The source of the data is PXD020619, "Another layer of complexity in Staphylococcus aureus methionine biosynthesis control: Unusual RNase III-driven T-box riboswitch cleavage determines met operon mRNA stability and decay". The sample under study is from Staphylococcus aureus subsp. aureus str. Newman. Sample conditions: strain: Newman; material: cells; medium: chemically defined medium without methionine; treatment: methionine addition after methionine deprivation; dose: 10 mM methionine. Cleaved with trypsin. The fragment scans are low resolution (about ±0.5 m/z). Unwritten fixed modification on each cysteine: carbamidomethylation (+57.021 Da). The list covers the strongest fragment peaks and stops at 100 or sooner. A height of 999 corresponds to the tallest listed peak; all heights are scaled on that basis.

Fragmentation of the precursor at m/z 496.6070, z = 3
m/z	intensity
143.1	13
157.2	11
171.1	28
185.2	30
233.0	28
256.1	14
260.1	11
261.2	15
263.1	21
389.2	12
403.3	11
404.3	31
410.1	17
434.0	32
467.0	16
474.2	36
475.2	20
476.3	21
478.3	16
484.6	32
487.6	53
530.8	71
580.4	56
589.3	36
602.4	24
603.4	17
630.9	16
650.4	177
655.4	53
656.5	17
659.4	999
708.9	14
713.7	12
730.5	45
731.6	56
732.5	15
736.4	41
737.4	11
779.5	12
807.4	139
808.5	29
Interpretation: AVGTVIEAELDKSR (prob. 99%)
Mods: none | Chemical formula: C63H110N18O23 | Explained intensity: 61% | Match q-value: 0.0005 | Protein: Translation initiation factor IF-2 (infB, A6QGG8) | Observed mass: 1486.799 Da | Residues whose order the peaks leave open: A1-V2, G3-T4, E7-R14
What each peak is: 659.4 = y12(2+) | 650.4 = y12-H2O(2+) | 530.8 = y9(2+) | 580.4 = y10(2+) | 730.5 = y6-NH3 | 474.2 = y8(2+) | 171.1 = b2